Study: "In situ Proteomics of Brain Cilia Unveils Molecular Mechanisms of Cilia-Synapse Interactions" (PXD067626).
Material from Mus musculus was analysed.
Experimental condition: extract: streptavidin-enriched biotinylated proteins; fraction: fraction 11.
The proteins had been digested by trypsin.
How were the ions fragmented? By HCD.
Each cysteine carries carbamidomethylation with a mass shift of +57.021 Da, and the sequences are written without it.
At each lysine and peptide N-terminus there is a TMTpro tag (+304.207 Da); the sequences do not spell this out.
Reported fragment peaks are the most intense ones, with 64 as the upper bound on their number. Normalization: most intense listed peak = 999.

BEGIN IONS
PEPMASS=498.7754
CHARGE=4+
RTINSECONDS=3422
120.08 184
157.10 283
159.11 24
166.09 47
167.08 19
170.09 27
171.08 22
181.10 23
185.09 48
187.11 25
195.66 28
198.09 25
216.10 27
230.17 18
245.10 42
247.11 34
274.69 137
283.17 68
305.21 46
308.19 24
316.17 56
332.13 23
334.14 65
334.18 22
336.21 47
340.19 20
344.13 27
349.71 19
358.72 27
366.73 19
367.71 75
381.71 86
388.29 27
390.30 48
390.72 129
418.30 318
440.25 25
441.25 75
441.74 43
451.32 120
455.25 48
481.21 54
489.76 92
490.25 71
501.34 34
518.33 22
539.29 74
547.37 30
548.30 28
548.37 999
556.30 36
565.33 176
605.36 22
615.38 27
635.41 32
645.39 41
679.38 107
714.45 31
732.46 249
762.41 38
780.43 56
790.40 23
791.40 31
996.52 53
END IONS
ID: IM[Oxidation]NTFSVM[Oxidation]PSPK
Confidence: 0.99
Also possible: none
Modifications: oxidation on M2 and oxidation on M8
Formula: C76[13C]14H148N16[15N]4O25S2
Explained intensity: 72%
Bond coverage: 9 of 11
Measured neutral mass: 1991.072 Da
Order taken from the database: F5-V7
Peak labels:
mz,ion
120.08,immonium F
157.10,int(PS-28)
159.11,int(SV-28)
167.08,int(PS-18)
185.09,int(PS)
187.11,int(SV)
198.09,int(NT-18)
216.10,int(NT)
245.10,int(M[Oxidation]P)
247.11,int(VM[Oxidation])
274.69,y2^2
305.21,whole tag
316.17,int(FSV-18)
332.13,int(M[Oxidation]PS)
334.14,int(SVM[Oxidation])
334.18,int(FSV)
366.73,y4^2
390.30,a1
418.30,b1
440.25,y5^2
451.32,y1
481.21,int(FSVM[Oxidation])
501.34,b2-64
548.37,y2
565.33,b2
615.38,b3-64
635.41,y3
679.38,b3
714.45,y4-18
732.46,y4
762.41,b4-18
780.43,b4
996.52,b6-18